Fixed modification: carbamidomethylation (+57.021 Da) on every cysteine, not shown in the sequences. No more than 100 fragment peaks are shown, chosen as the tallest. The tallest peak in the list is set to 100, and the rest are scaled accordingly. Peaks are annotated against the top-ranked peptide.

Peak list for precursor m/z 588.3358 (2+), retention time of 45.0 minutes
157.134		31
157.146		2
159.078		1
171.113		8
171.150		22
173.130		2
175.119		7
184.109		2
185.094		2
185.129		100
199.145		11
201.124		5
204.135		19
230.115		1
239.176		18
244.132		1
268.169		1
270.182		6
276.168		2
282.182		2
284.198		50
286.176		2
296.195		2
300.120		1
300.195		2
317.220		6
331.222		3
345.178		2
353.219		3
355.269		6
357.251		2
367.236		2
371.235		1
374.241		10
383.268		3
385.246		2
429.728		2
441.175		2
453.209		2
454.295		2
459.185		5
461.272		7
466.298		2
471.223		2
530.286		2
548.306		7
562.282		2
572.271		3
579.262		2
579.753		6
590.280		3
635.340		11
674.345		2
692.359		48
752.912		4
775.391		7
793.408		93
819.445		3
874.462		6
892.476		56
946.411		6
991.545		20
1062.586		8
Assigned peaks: 204.14 is y2+, 317.22 is y3+, 374.24 is y4+, 461.27 is y5+, 548.31 is y6+, 635.34 is y7+, 692.36 is y8+, 793.41 is y9+, 892.48 is y10+, 171.11 is b2+, 284.20 is b3+, 383.27 is b4+, 300.20 is y3-NH3+, 674.35 is y8-H2O+, 775.39 is y9-H2O+, 874.46 is y10-H2O+, 355.27 is a4+, 157.13 is int. AI-CO, 159.08 is int. TG, 173.13 is int. VT-CO, 185.13 is int. AI, 201.12 is int. VT, 345.18 is int. VTGS, 385.25 is int. AIVT
Top candidate: VAIVTGSSSGIGK
Confidence: 99%
Modified residues: none
Chemical formula: C50H90N14O18
Monoisotopic mass: 1174.6558 Da
Error: +1.1 ppm
Matched intensity: 74%
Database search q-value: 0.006
Precursor neutral mass: 1174.657 Da

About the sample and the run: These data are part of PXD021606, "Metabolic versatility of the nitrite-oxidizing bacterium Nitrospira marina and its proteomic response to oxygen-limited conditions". The sample material stems from Nitrospira marina Nb-295. Sample conditions: strain: Nb-295; material: cells. The proteins underwent trypsin digestion. Mass spectrometer used: Q Exactive.